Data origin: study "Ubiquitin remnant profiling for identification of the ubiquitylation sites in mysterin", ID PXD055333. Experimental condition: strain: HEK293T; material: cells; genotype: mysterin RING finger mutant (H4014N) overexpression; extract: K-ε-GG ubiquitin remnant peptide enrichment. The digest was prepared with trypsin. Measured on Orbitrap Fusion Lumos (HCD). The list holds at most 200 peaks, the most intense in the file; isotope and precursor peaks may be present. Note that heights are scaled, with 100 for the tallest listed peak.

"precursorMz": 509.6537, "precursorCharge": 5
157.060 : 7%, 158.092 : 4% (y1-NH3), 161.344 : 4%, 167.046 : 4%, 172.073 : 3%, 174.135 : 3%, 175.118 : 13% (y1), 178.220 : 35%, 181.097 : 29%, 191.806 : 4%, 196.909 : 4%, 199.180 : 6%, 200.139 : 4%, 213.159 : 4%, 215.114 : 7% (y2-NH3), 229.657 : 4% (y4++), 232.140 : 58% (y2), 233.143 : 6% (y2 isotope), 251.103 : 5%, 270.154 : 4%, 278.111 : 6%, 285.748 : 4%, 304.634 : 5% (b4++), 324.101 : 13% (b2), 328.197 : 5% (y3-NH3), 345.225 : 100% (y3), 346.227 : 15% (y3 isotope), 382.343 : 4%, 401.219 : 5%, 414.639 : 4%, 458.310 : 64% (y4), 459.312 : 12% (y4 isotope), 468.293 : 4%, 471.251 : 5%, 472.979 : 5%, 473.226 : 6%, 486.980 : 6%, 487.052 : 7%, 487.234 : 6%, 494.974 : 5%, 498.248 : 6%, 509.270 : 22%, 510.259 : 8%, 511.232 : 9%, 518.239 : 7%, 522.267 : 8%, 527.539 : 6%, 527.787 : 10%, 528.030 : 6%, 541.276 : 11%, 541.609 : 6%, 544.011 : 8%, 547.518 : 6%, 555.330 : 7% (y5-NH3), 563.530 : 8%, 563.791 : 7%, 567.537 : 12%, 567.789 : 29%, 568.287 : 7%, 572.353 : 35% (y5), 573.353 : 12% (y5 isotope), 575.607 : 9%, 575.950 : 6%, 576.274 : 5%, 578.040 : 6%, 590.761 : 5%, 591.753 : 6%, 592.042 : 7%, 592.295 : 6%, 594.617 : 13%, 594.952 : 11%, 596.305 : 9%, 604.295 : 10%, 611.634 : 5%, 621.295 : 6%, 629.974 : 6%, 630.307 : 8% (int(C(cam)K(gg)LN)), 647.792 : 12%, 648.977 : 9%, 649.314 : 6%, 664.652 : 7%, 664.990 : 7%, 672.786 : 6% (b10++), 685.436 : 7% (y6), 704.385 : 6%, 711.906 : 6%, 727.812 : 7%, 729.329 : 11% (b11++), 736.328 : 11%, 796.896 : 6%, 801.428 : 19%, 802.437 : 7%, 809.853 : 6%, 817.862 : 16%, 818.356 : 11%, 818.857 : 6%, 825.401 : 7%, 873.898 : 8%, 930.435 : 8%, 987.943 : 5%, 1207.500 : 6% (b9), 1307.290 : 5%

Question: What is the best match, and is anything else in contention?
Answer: YC(cam)QRPC(cam)DNLHLC(cam)K(gg)LNLLGR, probability 0.99

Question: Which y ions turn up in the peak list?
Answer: y1, y2, y3, y4, y5 and y6.

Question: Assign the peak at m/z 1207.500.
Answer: The ion at m/z 1207.500 is b9, corresponding to the first 9 residues (YCQRPCDNL), charge 1+.